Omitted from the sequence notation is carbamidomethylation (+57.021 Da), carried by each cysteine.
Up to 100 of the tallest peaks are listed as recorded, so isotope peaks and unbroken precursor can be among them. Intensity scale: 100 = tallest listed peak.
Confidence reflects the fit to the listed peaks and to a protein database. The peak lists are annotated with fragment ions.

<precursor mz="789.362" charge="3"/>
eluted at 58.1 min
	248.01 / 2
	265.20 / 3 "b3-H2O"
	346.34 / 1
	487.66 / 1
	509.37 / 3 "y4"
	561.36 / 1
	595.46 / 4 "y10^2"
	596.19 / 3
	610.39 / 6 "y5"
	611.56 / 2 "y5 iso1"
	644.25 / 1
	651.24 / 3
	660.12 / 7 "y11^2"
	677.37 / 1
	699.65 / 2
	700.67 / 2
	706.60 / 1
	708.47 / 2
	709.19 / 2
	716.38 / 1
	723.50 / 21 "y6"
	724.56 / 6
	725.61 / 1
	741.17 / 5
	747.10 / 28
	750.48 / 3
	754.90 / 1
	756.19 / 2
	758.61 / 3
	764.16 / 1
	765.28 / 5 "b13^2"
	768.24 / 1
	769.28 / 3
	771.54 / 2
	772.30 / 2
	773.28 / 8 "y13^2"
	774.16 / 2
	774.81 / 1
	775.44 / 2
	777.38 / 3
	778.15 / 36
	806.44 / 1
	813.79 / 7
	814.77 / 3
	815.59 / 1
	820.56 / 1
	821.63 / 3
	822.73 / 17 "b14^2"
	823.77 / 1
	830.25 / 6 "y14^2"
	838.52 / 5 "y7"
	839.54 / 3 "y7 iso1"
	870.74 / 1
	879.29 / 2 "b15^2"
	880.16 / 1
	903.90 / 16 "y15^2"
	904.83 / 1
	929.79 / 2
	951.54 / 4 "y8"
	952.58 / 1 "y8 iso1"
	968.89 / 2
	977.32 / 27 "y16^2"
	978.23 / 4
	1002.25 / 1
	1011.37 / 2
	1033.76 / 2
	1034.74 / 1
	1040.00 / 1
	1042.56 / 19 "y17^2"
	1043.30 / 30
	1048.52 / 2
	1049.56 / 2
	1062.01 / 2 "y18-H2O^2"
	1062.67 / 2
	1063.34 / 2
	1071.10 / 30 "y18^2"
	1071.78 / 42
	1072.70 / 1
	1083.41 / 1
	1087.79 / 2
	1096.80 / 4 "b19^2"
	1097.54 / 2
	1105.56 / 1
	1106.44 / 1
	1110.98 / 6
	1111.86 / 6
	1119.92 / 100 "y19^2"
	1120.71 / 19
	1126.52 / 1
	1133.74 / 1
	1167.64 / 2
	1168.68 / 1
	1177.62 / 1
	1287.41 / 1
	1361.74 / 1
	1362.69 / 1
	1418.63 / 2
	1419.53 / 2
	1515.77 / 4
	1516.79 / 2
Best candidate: KPGMFFNPEESELDLTYGNR with a sodium ion in place of a proton (+21.982 Da) (unlocalised)
Confidence in the match: 90%
Protein match: Glucose-6-phosphate 1-dehydrogenase (G6PD, P11413)
Protein positions: 408-427
Taxon: Homo sapiens

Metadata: The sample material stems from Homo sapiens. Enzyme used for proteolysis: trypsin. Acquired on LTQ Orbitrap with CID. MS2 resolution: low (0.5 m/z tolerance).